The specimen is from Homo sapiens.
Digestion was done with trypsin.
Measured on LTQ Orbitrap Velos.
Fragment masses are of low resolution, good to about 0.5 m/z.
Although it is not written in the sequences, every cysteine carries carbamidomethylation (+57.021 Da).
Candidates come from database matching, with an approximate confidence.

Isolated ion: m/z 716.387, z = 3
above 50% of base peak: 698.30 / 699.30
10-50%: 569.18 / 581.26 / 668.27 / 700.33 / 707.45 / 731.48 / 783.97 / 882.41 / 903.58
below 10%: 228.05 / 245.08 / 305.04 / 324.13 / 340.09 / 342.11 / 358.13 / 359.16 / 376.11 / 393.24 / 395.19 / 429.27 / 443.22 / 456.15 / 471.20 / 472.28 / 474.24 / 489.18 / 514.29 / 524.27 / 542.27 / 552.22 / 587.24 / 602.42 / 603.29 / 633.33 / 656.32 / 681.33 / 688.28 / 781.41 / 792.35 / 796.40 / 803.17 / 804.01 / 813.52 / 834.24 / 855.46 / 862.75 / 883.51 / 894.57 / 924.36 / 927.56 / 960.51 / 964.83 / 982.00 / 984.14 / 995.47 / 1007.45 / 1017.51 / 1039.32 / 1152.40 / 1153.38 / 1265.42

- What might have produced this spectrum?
  1. NLNPEDIDQLITISGMVIR(+6.02) - firm, 99%

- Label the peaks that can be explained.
  393.24,y3 +VIR(+6.02)
524.27,y4 +M
581.26,y5 +G
668.27,y6 +S
781.41,y7 +I
882.41,y8 +T
995.47,y9 +I
903.58,y16++
960.51,y17++ +N
228.05,b2 +NL
342.11,b3 +N
796.40,b7
1039.32,b9 +DQ
1152.40,b10 +L
1265.42,b11 +I
633.33,b11++
783.97,b14++ +TIS
927.56,b17++ +GMV
984.14,b18++ +I
324.13,b3-H2O
731.48,b13-H2O++
883.51,y8 isotope
1153.38,b10 isotope

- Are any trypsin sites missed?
  Zero missed sites.

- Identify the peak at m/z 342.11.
  That's b3 at m/z 342.11, in other words the first 3 residues (NLN), charge 1+.